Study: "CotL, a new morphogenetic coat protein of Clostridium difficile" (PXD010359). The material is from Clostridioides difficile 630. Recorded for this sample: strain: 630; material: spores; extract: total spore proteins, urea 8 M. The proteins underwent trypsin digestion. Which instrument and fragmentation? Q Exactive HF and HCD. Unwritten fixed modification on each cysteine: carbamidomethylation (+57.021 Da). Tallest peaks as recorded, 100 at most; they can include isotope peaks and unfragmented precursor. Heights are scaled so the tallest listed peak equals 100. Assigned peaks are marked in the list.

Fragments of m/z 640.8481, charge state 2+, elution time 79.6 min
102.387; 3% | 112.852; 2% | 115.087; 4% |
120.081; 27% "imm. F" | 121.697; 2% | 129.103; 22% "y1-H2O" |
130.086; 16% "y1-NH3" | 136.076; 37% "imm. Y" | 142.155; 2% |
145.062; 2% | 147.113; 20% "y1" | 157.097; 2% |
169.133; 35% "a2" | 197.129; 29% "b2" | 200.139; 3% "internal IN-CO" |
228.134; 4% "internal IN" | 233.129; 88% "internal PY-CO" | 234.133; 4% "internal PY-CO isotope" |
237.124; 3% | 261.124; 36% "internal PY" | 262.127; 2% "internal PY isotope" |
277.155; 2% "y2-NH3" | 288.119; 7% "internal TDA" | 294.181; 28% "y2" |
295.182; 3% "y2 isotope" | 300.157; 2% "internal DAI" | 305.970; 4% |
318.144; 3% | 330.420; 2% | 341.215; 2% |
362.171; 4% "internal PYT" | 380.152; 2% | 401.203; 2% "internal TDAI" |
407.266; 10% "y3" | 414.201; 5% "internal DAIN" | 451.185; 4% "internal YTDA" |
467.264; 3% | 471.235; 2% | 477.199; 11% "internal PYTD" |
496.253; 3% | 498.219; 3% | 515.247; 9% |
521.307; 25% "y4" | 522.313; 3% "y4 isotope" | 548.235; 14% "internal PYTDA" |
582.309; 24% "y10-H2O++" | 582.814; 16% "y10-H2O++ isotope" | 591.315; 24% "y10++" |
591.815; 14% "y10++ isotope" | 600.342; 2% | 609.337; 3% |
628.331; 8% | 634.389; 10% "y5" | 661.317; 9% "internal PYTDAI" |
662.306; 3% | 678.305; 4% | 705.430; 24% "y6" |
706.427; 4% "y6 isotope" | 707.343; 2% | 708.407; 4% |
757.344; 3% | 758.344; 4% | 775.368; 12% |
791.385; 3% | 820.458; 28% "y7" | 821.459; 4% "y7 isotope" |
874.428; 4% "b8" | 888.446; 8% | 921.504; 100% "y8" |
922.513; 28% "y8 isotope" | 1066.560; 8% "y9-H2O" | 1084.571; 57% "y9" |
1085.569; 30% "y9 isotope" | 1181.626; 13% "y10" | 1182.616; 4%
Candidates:
* VPYTDAINIFK, 0.99
Theoretical neutral mass: 1279.6812 Da
Precursor mass error: +0.3 ppm
Bond coverage: 10 of 10
From protein: Peptidase propeptide and ypeb domain protein (CD630_16220, Q186H8)
Neutral mass: 1279.682 Da
Order not shown by the fragments: none